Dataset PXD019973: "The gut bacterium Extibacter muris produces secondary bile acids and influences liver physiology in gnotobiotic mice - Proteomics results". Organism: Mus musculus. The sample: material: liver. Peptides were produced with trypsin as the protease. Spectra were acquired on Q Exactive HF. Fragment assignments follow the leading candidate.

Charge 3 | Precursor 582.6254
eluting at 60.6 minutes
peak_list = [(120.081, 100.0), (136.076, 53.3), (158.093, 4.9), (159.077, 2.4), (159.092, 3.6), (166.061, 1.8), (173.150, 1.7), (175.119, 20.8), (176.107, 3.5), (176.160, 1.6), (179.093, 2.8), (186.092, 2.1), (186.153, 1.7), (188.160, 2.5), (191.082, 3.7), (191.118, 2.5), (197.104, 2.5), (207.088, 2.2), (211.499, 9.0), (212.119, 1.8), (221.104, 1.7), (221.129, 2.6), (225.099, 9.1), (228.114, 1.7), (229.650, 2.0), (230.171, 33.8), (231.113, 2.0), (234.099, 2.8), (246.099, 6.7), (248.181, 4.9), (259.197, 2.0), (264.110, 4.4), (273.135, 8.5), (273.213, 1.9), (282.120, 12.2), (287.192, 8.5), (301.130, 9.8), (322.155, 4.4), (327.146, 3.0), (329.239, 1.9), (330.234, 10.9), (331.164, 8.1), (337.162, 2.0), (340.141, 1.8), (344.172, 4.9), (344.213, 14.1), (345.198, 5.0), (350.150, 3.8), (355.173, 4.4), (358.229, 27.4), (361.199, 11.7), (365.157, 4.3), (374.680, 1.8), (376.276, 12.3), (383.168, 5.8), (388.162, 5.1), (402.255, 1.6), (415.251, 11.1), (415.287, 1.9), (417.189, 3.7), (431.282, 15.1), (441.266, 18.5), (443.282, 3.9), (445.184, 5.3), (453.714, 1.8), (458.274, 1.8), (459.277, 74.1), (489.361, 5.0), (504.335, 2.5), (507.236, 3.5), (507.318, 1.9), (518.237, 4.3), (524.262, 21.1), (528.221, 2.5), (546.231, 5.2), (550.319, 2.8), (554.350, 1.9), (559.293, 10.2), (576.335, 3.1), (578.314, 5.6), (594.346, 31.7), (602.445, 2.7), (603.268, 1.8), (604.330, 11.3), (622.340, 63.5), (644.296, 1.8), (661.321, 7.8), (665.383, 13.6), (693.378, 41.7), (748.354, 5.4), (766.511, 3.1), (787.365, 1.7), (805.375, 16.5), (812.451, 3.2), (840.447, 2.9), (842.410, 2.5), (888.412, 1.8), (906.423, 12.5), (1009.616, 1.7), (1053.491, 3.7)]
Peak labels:
175.12	y1
361.20	y2
524.26	y3
661.32	y4
331.16	y4²⁺
748.35	y5
374.68	y5²⁺
805.38	y6
906.42	y7
453.71	y7²⁺
1053.49	y8
644.30	y10²⁺
287.19	b1
358.23	b2
459.28	b3
622.34	b4
693.38	b5
840.45	b6
158.09	y1-NH3
344.17	y2-NH3
507.24	y3-NH3
787.37	y6-H2O
888.41	y7-H2O
441.27	b3-H2O
604.33	b4-H2O
259.20	a1
330.23	a2
431.28	a3
594.35	a4
665.38	a5
812.45	a6
159.08	internal-TG
197.10	internal-SH-CO
207.09	internal-SH-H2O
225.10	internal-SH
264.11	internal-GSH-H2O
273.14	internal-HY-CO
282.12	internal-GSH
301.13	internal-HY
322.16	internal-YW-CO
350.15	internal-YW
383.17	internal-TGSH
388.16	internal-SHY
445.18	internal-GSHY
120.08	imm F
136.08	imm Y
159.09	imm W
230.17	whole tag
ID: [+229.1629]-GATYAFTGSHYWR, confident, 99%
Molecular formula: C79[13C]4H113N20[15N]O21 | Calculated monoisotopic mass: 1744.8524 Da | Error: +1.1 ppm | Matched intensity: 79% | Bonds covered: 12 of 12 | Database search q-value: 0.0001 | From protein: Hemopexin (Hpx, Q91X72) | Residues: 270-282 | Organism: Mus musculus | Precursor neutral mass: 1744.854 Da | Order not shown by the fragments: none